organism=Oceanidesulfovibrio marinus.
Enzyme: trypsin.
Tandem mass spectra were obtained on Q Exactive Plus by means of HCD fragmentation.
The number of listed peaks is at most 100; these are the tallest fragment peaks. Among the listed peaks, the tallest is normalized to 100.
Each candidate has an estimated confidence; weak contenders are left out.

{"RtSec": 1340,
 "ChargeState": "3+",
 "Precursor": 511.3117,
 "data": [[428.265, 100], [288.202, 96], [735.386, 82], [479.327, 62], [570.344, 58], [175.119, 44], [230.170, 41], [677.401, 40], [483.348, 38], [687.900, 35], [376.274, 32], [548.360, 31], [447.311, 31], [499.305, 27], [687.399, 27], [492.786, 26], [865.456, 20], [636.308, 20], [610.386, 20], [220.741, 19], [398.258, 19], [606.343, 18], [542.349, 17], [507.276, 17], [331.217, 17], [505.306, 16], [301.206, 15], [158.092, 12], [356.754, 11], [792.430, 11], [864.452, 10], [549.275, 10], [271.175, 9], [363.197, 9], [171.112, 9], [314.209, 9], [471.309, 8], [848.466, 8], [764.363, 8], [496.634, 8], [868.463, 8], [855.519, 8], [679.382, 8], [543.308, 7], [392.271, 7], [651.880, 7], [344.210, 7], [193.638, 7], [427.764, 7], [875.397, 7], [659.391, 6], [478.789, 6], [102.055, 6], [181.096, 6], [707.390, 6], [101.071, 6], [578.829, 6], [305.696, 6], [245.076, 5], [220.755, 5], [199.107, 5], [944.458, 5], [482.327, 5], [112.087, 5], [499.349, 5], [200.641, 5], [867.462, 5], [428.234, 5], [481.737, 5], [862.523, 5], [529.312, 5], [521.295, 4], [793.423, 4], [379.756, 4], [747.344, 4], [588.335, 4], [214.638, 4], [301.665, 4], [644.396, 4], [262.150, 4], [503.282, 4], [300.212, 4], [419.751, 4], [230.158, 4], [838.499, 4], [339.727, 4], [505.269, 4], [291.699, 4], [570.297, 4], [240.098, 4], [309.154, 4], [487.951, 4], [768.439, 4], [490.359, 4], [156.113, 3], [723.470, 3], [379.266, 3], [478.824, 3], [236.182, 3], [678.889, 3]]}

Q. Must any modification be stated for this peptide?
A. Yes (a TMT 6/10/11-plex tag on the N-terminus and a TMT 6/10/11-plex tag on K9).

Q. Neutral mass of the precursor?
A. The value is 1530.913 Da, the product of (m/z − 1.00728) and 3.

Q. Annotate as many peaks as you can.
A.
b5++ 428.265
whole tag 230.170
y4 677.401
y1 376.274
y3 548.360
y2 447.311
b6++ 492.786
b3-NH3 610.386
precursor-H2O+++ 505.306
y5 792.430
b3++ 314.209
b5 855.519
b7++ 543.308
b1++ 193.638
y4-H2O 659.391
Imm-E 102.055
Imm-Q 101.071
b8++ 578.829
b3-NH3++ 305.696
b2-NH3 482.327
Imm-R-NH3 112.087
b2 499.349
b5-NH3++ 419.751
b5-NH3 838.499
b4-NH3 723.470

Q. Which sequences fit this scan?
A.
* [TMT6plex]-RLQIDETAK[TMT6plex] | 99%

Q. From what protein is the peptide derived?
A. TolC family protein (DQK91_01455, A0A6P1ZLE0), residues 428 to 436.

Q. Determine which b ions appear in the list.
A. b1, b2, b3, b5, b6, b7 and b8.

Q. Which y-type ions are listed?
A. y1, y2, y3, y4 and y5.

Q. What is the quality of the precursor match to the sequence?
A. The expected m/z is 511.3118, making the error -0.2 ppm.